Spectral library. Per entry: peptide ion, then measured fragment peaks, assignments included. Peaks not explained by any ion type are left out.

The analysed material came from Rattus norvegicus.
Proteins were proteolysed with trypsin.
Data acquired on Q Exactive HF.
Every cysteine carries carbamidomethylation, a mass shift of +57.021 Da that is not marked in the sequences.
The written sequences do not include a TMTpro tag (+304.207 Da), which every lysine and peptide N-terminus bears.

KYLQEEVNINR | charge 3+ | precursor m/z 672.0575
136.076 ... 3 <imm. Y>
175.119 ... 17 <y1>
272.135 ... 3 <y2-NH3>
305.215 ... 9 <intact tag>
516.289 ... 4 <y4>
615.358 ... 10 <y5>
737.517 ... 7 <b1>
744.401 ... 11 <y6>
873.442 ... 10 <y7>
900.580 ... 6 <b2>
1001.501 ... 12 <y8>
1013.664 ... 8 <b3>
1114.583 ... 10 <y9>
1141.723 ... 7 <b4>
1270.766 ... 8 <b5>
1277.650 ... 21 <y10>
1371.812 ... 4 <a6>
1399.809 ... 18 <b6>
1498.878 ... 10 <b7>
1612.920 ... 13 <b8>
2014.162 ... 100 <precursor>
Certainty: 0.99